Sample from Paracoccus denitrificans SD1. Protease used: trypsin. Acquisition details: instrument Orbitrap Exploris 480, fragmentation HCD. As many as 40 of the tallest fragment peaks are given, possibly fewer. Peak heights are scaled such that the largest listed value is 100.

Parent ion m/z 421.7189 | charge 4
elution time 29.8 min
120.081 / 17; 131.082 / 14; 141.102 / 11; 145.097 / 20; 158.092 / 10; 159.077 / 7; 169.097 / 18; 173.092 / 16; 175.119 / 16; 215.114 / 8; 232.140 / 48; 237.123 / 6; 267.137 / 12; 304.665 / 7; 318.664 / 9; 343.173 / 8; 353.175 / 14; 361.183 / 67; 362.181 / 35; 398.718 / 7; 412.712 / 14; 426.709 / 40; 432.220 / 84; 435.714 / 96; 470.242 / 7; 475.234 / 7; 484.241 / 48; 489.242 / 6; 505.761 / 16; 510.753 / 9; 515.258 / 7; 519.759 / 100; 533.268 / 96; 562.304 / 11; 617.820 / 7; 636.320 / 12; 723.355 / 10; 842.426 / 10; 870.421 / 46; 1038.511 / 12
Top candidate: SASRPHSFPAITAEGR 99%
Theoretical neutral mass: 1682.8489 Da
Backbone bonds with an ion: 11 of 15
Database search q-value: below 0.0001
Protein: Phospho-2-dehydro-3-deoxyheptonate aldolase (Pden_4791, A1BBF8)
Taxon: Paracoccus denitrificans
Observed mass: 1682.846 Da
Order taken from the database: S1-A2, S3-H6
Marked peaks:
175.12  y1
232.14  y2
361.18  y3
432.22  y4
533.27  y5
267.14  y5²⁺
159.08  b2
636.32  b6
318.66  b6²⁺
723.36  b7
362.18  b7²⁺
870.42  b8
435.71  b8²⁺
484.24  b9²⁺
1038.51  b10
519.76  b10²⁺
158.09  y1-NH3
215.11  y2-NH3
343.17  y3-H2O
515.26  y5-H2O
398.72  y8-H2O²⁺
353.18  b7-H2O²⁺
426.71  b8-H2O²⁺
475.23  b9-H2O²⁺
510.75  b10-H2O²⁺
617.82  b12-H2O²⁺
131.08  a2
842.43  parent²⁺
141.10  internal PA-CO
145.10  internal TA-CO
169.10  internal PA
173.09  internal TA
120.08  imm F